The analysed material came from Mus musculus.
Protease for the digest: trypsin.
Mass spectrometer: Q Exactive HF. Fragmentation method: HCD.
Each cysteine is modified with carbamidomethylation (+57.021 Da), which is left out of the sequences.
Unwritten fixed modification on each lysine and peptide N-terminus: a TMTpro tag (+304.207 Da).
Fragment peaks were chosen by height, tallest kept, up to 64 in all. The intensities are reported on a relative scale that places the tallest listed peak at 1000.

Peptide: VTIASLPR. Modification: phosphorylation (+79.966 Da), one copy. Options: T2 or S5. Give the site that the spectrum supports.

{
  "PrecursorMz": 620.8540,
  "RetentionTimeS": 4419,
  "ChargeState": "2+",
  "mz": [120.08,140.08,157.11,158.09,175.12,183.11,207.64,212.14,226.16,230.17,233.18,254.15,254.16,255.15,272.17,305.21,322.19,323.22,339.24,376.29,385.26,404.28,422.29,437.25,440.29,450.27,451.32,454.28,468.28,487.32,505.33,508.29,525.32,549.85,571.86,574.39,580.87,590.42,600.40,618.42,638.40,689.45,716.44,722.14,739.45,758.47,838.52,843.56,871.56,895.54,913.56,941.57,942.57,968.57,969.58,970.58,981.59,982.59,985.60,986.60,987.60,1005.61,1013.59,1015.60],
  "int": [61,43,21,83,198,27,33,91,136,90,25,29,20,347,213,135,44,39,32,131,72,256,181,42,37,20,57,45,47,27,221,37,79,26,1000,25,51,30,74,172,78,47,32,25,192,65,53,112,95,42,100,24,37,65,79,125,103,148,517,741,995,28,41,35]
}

The residue carrying it is S5: VTIAS[+79.9663]LPR. Localization to S5 is in line with b2 at 505.33, b3 at 618.42 and b4 at 689.45; localization to T2 is not.

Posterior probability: 99%
Peaks accounted for:
ion	m/z
y1	175.12
y2	272.17
y3	385.26
b1	404.28
b2	505.33
b3	618.42
b4	689.45
y1-18	157.11
y1-17	158.09
y2-18	254.16
y2-17	255.15
y4-98	454.28
y5-98	525.32
y6-98	638.40
y7-98	739.45
b2-18	487.32
b3-18	600.40
b5-98	758.47
b6-98	871.56
a1	376.29
a3	590.42
precursor-98^2	571.86
tag ion	305.21